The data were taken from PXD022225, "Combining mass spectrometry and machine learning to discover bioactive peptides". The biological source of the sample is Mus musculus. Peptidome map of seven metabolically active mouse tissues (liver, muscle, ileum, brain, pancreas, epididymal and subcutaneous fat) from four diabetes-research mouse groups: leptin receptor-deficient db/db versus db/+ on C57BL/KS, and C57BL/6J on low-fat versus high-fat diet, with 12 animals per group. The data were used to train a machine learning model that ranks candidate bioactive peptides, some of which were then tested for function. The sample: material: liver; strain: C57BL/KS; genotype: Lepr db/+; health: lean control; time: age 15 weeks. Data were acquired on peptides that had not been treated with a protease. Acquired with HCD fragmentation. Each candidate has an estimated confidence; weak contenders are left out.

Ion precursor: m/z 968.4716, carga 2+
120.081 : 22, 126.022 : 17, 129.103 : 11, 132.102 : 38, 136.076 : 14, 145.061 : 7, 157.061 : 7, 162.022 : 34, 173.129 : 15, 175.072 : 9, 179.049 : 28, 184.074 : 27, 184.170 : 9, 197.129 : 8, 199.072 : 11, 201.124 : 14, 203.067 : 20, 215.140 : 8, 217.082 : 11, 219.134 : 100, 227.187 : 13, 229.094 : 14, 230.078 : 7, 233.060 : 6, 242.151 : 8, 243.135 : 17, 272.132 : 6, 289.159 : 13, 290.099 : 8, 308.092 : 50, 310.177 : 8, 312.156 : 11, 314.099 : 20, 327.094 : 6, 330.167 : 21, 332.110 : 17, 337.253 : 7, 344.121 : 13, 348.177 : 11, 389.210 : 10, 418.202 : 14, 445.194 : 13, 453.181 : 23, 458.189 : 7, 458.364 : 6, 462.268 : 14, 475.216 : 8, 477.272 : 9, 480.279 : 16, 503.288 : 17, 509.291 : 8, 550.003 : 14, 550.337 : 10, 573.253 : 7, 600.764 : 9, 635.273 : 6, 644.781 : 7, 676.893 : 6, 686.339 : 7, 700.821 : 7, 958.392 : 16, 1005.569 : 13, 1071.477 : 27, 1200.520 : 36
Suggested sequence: DSELQLSTGNGLFVNNDL
Est. probability: 0.90
PTMs: none
Precursor error: +3.4 ppm
Share of listed intensity explained: 17%
Cleavages seen: 7 of 17
Order taken from the database: D1-S2, S7-V14, N15-D17
Identified fragments:
F immonium	120.081
y1	132.102
a2	175.072
b2	203.067
b3-H2O	314.099
b3	332.110
b4	445.194
y4-NH3	458.189
y4	475.216
b5	573.253
b6	686.339